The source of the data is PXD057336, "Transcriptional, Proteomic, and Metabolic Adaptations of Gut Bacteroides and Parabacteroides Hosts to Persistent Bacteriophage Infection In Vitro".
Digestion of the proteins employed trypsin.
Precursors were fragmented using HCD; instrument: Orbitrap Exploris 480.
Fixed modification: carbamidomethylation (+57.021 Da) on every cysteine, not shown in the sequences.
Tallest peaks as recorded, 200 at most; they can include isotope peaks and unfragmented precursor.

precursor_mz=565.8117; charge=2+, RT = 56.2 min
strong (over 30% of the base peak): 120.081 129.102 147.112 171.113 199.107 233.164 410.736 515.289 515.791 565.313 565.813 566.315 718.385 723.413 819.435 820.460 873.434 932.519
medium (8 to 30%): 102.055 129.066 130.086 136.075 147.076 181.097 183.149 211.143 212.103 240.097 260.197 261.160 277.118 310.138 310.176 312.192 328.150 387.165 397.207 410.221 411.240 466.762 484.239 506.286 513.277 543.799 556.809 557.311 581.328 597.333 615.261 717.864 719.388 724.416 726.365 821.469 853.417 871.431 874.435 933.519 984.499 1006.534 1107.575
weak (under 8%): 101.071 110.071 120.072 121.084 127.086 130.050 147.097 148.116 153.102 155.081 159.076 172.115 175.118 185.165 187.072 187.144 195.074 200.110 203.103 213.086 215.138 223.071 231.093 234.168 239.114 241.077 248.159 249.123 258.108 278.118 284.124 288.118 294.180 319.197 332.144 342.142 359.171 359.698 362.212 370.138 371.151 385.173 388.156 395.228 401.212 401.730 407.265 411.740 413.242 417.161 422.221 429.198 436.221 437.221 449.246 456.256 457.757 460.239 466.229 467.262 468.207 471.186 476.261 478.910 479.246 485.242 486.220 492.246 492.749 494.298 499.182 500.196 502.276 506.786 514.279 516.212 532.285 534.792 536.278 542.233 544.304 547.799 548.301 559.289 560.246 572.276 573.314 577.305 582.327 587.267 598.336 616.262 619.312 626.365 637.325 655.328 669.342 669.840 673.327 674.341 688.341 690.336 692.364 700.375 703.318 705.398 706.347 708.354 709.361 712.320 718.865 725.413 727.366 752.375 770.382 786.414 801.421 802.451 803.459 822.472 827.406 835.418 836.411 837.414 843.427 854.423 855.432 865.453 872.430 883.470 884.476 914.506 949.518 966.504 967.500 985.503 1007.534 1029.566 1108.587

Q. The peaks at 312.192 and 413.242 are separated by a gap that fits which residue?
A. The separation is 101.050, consistent with threonine (T) at residue mass 101.048.

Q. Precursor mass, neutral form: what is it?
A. 1129.609 Da, the result of (m/z minus 1.00728) times 2.

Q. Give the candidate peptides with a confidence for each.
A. TPLTHSSFLK - confident, 99%

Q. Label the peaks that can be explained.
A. 110.071 imm H; 120.081 imm F; 121.084 imm F isotope; 129.102 y1-H2O; 130.086 y1-NH3; 147.112 y1; 148.116 y1 isotope; 171.113 a2; 172.115 a2 isotope; 181.097 b2-H2O; 183.149 int(PL-CO); 187.144 int(LT-CO); 199.107 b2; 200.110 b2 isotope; 211.143 int(PL); 215.138 int(LT); 233.164 int(FL-CO); 234.168 int(FL-CO) isotope; 239.114 int(TH); 260.197 y2; 261.160 int(FL); 294.180 b3-H2O; 312.192 b3; 359.698 y6²⁺; 395.228 b4-H2O; 401.212 y7-H2O²⁺; 407.265 y3; 410.221 y7²⁺; 413.242 b4; 436.221 b8²⁺; 457.757 y8-H2O²⁺; 466.762 y8²⁺; 467.262 y8²⁺ isotope; 494.298 y4; 506.286 y9-H2O²⁺; 506.786 y9-H2O²⁺ isotope; 515.289 y9²⁺; 515.791 y9²⁺ isotope; 532.285 b5-H2O; 536.278 int(PLTHS); 556.809 prec-H2O²⁺; 557.311 prec-H2O²⁺ isotope; 565.813 prec²⁺; 566.315 prec²⁺ isotope; 581.328 y5; 582.327 y5 isotope; 637.325 b6; 700.375 y6-H2O; 706.347 b7-H2O; 718.385 y6; 719.388 y6 isotope; 801.421 y7-H2O; 819.435 y7; 853.417 b8-H2O; 854.423 b8-H2O isotope; 855.432 b8-H2O 2nd isotope; 871.431 b8; 872.430 b8 isotope; 914.506 y8-H2O; 932.519 y8; 933.519 y8 isotope; 966.504 b9-H2O; 967.500 b9-H2O isotope; 1029.566 y9

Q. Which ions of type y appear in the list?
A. y1, y2, y3, y4, y5, y6, y7, y8 and y9.

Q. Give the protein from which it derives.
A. OmpA family protein (GAO51_04860, A0A6I0NE26, Bacteroides thetaiotaomicron), residues 45 to 54; number of other genes with the same peptide: 7.

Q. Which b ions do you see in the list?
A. b2, b3, b4, b6 and b8.

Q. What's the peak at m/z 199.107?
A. Ion: b2. m/z: 199.107. Corresponds to the first 2 residues (TP), charge 1+.